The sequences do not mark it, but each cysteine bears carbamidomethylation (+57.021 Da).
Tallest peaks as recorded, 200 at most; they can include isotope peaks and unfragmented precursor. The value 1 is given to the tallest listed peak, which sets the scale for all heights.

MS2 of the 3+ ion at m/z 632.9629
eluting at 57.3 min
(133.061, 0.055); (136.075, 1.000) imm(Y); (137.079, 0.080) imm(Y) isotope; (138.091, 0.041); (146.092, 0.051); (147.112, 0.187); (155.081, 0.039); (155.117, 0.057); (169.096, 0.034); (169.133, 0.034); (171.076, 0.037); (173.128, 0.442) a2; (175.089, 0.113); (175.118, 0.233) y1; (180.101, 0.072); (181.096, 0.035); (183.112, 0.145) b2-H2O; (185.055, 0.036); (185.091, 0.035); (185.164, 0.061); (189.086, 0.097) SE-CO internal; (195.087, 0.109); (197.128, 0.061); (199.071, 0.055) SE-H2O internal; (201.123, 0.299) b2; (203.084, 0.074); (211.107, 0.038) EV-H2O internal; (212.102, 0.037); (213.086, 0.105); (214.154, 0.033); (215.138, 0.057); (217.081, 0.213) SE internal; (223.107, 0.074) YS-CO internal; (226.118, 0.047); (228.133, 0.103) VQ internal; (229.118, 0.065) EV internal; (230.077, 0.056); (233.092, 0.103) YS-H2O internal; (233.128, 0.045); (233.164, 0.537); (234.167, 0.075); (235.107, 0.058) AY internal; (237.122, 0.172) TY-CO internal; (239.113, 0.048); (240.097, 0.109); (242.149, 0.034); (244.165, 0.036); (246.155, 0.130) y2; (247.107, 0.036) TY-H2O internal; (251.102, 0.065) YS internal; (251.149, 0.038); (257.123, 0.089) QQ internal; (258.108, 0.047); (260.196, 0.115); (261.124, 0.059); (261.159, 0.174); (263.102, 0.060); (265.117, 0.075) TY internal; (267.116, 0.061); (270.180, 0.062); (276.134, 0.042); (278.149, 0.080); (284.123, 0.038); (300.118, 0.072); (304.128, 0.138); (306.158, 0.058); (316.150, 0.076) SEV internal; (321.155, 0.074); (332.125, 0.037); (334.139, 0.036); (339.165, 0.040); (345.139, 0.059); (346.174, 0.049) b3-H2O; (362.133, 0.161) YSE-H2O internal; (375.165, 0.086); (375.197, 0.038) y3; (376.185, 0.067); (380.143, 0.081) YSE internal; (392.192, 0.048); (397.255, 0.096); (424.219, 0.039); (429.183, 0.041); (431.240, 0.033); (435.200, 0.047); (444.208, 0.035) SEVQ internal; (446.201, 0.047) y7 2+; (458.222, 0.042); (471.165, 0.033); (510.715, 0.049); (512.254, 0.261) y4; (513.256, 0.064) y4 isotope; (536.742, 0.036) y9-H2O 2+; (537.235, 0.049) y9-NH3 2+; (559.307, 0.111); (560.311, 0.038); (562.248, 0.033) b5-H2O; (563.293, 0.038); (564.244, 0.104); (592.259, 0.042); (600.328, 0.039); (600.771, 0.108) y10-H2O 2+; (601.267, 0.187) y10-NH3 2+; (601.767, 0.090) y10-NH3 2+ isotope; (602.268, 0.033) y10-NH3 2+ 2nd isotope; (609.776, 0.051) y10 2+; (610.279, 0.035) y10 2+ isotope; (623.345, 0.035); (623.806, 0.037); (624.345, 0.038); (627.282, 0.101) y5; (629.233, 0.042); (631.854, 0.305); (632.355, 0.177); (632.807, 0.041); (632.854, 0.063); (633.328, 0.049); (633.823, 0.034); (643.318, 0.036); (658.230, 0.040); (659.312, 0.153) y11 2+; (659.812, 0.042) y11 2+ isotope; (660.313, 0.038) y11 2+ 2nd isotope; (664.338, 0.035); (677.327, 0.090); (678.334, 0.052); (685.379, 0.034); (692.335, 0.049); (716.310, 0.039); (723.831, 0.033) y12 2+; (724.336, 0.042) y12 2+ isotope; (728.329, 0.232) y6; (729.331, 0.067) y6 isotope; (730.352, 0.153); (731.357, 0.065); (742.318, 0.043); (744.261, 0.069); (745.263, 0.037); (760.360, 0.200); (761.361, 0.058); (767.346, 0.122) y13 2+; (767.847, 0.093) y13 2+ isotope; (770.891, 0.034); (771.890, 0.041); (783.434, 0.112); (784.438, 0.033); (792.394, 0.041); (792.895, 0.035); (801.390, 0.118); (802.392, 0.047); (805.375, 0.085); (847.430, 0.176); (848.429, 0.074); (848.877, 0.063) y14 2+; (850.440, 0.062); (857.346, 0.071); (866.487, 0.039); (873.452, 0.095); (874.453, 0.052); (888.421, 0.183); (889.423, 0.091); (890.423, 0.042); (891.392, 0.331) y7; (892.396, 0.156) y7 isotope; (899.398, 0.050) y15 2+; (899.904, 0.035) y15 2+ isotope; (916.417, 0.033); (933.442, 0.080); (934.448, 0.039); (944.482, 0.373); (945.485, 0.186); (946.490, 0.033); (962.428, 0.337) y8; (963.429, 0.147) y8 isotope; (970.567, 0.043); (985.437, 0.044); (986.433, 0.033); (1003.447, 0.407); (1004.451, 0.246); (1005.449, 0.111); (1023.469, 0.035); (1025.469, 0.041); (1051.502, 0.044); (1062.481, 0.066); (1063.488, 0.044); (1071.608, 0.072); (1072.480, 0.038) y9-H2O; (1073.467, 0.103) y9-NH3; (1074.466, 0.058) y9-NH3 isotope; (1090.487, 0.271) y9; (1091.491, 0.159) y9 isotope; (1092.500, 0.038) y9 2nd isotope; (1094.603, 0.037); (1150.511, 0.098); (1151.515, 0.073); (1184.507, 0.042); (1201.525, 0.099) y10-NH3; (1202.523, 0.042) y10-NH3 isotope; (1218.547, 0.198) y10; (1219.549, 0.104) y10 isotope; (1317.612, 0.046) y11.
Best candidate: VTYSEVQQAYTDHEAR, 99%
PTMs: none | Chemical formula: C81H121N23O30 | Mass error: +1.0 ppm | Explained intensity: 45% | Taxon: Sparus aurata | Neutral mass: 1895.867 Da | Order taken from the database: none

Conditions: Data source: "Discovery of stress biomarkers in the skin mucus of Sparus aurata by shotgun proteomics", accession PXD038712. Taxonomy: Sparus aurata. The sample: material: skin mucus; treatment: hypoxia. The proteins had been digested by trypsin. Acquisition was done on Q Exactive.